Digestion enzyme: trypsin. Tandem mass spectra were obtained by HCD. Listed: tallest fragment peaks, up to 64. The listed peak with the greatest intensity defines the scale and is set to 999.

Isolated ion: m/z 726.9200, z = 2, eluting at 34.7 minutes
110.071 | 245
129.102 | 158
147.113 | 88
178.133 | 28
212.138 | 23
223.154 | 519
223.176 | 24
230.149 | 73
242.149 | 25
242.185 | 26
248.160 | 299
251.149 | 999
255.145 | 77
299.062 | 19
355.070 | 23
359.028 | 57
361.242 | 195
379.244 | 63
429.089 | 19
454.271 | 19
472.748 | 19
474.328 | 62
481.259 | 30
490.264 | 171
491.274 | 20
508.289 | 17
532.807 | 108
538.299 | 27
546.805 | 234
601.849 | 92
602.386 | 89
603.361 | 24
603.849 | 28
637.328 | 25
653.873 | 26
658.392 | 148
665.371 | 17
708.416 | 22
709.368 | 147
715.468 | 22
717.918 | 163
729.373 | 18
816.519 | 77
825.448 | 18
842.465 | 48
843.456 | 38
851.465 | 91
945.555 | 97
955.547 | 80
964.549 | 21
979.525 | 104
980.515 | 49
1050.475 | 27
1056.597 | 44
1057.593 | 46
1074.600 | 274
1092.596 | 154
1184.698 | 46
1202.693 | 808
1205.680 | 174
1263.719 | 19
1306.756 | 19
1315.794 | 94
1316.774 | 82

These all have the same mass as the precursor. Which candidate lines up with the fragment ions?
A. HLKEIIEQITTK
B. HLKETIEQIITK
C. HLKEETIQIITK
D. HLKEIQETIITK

Pick C, HLKEETIQIITK.

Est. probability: 99%
What each peak is: 147.113 y1 | 248.160 y2 | 361.242 y3 | 474.328 y4 | 602.386 y5 | 715.468 y6 | 816.519 y7 | 945.555 y8 | 1074.600 y9 | 1202.693 y10 | 601.849 y10++ | 1315.794 y11 | 658.392 y11++ | 251.149 b2 | 379.244 b3 | 508.289 b4 | 637.328 b5 | 851.465 b7 | 979.525 b8 | 490.264 b8++ | 1092.596 b9 | 546.805 b9++ | 1205.680 b10 | 1306.756 b11 | 653.873 b11++ | 129.102 y1-H2O | 230.149 y2-H2O | 1056.597 y9-H2O | 1057.593 y9-NH3 | 1184.698 y10-H2O | 481.259 b8-H2O++ | 538.299 b9-NH3++ | 223.154 a2 | 717.918 precursor-H2O++ | 242.149 IQ internal | 242.185 LK internal | 110.071 H immonium